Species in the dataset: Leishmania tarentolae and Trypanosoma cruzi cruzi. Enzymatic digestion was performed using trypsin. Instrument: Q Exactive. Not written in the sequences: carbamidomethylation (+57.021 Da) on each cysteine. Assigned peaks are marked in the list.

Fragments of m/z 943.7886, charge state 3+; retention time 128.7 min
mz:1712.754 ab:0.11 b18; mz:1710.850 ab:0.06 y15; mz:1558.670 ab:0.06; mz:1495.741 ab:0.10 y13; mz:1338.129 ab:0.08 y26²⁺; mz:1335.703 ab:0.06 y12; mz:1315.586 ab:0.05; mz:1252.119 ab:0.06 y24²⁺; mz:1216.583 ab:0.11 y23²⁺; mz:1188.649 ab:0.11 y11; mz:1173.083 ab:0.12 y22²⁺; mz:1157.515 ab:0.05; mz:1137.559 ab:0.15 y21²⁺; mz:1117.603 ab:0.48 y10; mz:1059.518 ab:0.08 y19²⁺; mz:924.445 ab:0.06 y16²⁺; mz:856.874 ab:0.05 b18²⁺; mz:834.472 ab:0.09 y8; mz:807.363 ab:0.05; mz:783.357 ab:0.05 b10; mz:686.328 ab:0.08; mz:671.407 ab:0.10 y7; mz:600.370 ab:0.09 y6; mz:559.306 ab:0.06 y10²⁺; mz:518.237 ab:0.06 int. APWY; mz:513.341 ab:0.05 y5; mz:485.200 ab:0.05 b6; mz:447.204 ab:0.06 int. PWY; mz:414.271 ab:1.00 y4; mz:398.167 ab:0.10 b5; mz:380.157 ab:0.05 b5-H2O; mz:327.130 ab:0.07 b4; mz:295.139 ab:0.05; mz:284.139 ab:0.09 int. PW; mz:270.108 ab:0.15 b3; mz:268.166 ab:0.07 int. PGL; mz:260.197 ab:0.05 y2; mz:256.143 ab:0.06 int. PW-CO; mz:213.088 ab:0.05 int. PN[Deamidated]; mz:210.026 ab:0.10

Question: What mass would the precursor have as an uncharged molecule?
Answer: Neutral mass: 2828.344 Da; formula: (m/z − 1.00728) × 3.

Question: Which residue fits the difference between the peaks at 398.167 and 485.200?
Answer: The two peaks differ by 87.033; this matches serine (S), residue mass 87.032.

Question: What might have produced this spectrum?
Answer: GPN[Deamidated]GASAGVAAQHSQCFAPWYASVPGLK
Estimated confidence: 95%

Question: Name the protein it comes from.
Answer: Pyruvate dehydrogenase E1 component subunit beta (C3747_20g79, A0A2V2XA32, Trypanosoma cruzi), residues 135 to 162 (other genes whose proteins hold it: 1).

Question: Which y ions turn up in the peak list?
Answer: y2, y4, y5, y6, y7, y8, y10, y11, y12, y13, y15, y16, y19, y21, y22, y23, y24 and y26.

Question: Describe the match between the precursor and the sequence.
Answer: The m/z calculates to 943.7853, so the error is +3.5 ppm.

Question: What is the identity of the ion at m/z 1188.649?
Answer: The peak at m/z 1188.649 is y11: the last 11 residues (APWYASVPGLK), charge 1+.